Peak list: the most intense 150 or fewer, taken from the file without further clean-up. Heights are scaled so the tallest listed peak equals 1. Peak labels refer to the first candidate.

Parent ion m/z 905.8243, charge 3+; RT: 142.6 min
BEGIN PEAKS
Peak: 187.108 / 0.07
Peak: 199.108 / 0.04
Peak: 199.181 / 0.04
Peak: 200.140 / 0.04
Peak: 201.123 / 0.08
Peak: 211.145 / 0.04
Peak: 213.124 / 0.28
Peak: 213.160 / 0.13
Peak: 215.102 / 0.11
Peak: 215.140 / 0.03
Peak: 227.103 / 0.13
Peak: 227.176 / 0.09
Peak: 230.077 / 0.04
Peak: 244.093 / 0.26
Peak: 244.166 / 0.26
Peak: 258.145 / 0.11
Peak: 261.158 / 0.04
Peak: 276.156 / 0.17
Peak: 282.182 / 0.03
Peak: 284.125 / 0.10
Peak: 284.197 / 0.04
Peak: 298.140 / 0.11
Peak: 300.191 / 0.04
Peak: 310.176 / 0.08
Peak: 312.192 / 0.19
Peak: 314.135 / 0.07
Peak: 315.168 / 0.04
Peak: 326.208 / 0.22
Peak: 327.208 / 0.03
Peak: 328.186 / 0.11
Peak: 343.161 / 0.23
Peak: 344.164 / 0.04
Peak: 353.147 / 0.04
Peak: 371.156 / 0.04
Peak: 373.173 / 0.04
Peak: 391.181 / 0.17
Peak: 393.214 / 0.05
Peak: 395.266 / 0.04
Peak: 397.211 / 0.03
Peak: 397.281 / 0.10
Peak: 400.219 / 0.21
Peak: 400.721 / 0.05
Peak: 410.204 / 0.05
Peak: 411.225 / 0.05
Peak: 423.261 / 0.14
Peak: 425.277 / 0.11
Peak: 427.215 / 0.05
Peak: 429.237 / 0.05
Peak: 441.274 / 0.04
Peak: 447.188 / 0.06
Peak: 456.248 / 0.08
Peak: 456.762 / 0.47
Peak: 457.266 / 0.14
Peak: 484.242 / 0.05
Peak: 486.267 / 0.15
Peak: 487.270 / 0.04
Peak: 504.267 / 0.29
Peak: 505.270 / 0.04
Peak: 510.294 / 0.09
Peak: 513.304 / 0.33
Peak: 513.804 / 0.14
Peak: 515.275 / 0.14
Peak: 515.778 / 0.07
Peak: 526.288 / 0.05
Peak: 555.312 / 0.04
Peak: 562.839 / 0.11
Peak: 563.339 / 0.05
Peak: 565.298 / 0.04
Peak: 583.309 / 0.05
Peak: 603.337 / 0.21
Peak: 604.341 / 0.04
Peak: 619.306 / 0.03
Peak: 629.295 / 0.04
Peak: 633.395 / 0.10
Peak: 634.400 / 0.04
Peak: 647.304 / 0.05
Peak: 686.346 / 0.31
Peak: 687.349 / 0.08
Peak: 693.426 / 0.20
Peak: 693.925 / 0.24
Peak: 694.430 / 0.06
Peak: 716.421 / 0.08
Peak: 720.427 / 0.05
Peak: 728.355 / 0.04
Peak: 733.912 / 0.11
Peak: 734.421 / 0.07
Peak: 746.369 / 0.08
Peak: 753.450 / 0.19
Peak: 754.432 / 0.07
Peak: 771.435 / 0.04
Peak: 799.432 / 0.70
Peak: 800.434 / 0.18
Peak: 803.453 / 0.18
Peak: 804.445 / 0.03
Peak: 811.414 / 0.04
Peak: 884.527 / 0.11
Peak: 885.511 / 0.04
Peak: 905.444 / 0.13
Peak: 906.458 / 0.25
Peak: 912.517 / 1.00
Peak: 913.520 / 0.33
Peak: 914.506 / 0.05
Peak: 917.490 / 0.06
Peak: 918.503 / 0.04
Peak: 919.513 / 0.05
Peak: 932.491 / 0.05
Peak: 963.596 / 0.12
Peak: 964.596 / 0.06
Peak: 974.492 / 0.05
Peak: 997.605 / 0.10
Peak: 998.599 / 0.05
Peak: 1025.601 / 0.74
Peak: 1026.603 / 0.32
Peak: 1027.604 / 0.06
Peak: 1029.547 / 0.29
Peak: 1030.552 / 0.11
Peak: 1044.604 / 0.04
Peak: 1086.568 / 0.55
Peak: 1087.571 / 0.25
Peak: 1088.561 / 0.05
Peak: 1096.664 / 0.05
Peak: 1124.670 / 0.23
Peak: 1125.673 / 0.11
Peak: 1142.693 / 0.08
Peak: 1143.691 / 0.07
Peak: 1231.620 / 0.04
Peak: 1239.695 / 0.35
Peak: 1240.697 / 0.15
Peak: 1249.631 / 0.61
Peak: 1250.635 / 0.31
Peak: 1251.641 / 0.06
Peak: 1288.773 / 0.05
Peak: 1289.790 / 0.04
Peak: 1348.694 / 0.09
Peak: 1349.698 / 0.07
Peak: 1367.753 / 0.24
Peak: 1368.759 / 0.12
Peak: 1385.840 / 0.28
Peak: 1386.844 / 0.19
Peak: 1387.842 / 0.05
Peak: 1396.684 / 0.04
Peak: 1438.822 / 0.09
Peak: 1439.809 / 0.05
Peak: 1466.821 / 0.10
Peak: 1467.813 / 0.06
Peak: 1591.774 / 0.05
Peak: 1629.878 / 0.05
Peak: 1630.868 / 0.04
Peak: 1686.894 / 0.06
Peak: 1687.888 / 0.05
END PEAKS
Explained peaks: y2 +EK at 276.156; y3 +D at 391.181; y4 +L at 504.267; y5 +V at 603.337; y6 +L at 716.421; y7 +S at 803.453; y8 +E at 932.491; y9 +P at 1029.547; y9^2 at 515.275; y10 +G at 1086.568; y11 +Y at 1249.631; y12 +V at 1348.694; y14 +DQ at 1591.774; b4 at 486.267; b6 +AE at 686.346; b7 +L at 799.432; b7^2 at 400.219; b8 +L at 912.517; b8^2 at 456.762; b9 +L at 1025.601; b9^2 at 513.304; b10 +V at 1124.670; b10^2 at 562.839; b11 +D at 1239.695; b12 +Q at 1367.753; b13 +V at 1466.821; b13^2 at 733.912; b14 +Y at 1629.878; b15 +G at 1686.894; y2-H2O at 258.145; y3-H2O at 373.173; y11-H2O at 1231.620; a7 at 771.435; a8 at 884.527; a9 at 997.605; a13 at 1438.822; int VD-CO at 187.108; int PE-CO at 199.108; int LL-CO at 199.181; int SL at 201.123; int LV at 213.160; int VD at 215.102; int LT at 215.140; int PE at 227.103; int LL at 227.176; int DQ at 244.093; int SLV-H2O at 282.182; int GPE at 284.125; int SLV at 300.191; int PES at 314.135; int LVD at 328.186; int VDQ at 343.161; int GPES at 371.156; int ESLV at 429.237; int LLVD at 441.274; int YGPE at 447.188; int LVDQ at 456.248; int PESLV at 526.288; int VDQ 13C at 344.164; b7^2 13C at 400.721; b8^2 13C at 457.266; b4 13C at 487.270; y4 13C at 505.270; b9^2 13C at 513.804; y9^2 13C at 515.778; b10^2 13C at 563.339; y5 13C at 604.341; b6 13C at 687.349; b7 13C at 800.434; b8 13C at 913.520; b9 13C at 1026.603; b9 13C2 at 1027.604; y9 13C at 1030.552; y10 13C at 1087.571; b10 13C at 1125.673; b11 13C at 1240.697; y11 13C at 1250.635; y11 13C2 at 1251.641; y12 13C at 1349.698; b12 13C at 1368.759; b13 13C at 1467.813; b14 13C at 1630.868; b15 13C at 1687.888
Peptide: RLTDAELLLVDQVYGPESLVLDEK - near certain
PTMs: none
Elemental formula: C121H199N29O41
Precursor mass error: +4.9 ppm
Intensity explained: 70%
Backbone bonds with an ion: 18 of 23
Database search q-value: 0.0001
Protein's organism: Caenorhabditis elegans
Neutral mass: 2714.451 Da

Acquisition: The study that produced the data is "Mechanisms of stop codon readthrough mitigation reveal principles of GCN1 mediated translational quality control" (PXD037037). The study's record names Caenorhabditis elegans and Homo sapiens. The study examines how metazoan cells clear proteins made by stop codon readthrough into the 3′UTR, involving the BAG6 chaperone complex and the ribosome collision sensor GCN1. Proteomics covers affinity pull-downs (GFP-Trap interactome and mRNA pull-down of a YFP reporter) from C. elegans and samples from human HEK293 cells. Cleaved with trypsin. Peptides were fragmented with HCD and the spectra were recorded on Q Exactive HF.